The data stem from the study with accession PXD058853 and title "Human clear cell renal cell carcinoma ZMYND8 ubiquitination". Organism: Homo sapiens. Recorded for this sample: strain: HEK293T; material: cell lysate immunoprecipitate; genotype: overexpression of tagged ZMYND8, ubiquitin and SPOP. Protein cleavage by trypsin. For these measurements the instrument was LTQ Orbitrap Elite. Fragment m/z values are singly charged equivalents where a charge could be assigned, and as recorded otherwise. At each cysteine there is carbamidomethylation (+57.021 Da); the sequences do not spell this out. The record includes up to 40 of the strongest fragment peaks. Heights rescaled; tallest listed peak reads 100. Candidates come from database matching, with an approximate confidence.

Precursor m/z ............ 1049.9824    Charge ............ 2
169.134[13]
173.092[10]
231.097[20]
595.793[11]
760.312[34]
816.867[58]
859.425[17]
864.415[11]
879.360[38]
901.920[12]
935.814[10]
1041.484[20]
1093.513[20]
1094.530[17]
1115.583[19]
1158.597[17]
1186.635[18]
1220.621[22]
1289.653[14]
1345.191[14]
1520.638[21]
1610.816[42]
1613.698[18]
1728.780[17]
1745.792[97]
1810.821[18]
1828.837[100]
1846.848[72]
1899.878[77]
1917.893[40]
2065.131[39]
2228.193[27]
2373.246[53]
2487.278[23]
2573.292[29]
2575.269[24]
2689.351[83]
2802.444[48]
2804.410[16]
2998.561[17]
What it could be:
1. EDEDPHRPPTSEELLTAY	probable
Theoretical neutral mass: 2097.9491 Da
Intensity explained: 50%
Cleavages seen: 7 of 17
From protein: Large subunit GTPase 1 homolog (LSG1, Q9H089)
Residues: 496-513
Protein's organism: Homo sapiens
Precursor neutral mass: 2097.950 Da
Termini: one end was not made by the enzyme
Peak assignments:
169.134[13] = n/a
173.092[10] = internal TA
231.097[20] = n/a
595.793[11] = n/a
760.312[34] = b13²⁺
816.867[58] = b14²⁺
859.425[17] = n/a
864.415[11] = n/a
879.360[38] = b7
901.920[12] = n/a
935.814[10] = n/a
1041.484[20] = precursor-NH3²⁺
1093.513[20] = n/a
1094.530[17] = n/a
1115.583[19] = n/a
1158.597[17] = n/a
1186.635[18] = n/a
1220.621[22] = y11
1289.653[14] = n/a
1345.191[14] = n/a
1520.638[21] = n/a
1610.816[42] = y14
1613.698[18] = n/a
1728.780[17] = b15-NH3
1745.792[97] = b15
1810.821[18] = n/a
1828.837[100] = b16-H2O
1846.848[72] = b16
1899.878[77] = b17-H2O
1917.893[40] = b17
2065.131[39] = n/a
2228.193[27] = n/a
2373.246[53] = n/a
2487.278[23] = n/a
2573.292[29] = n/a
2575.269[24] = n/a
2689.351[83] = n/a
2802.444[48] = n/a
2804.410[16] = n/a
2998.561[17] = n/a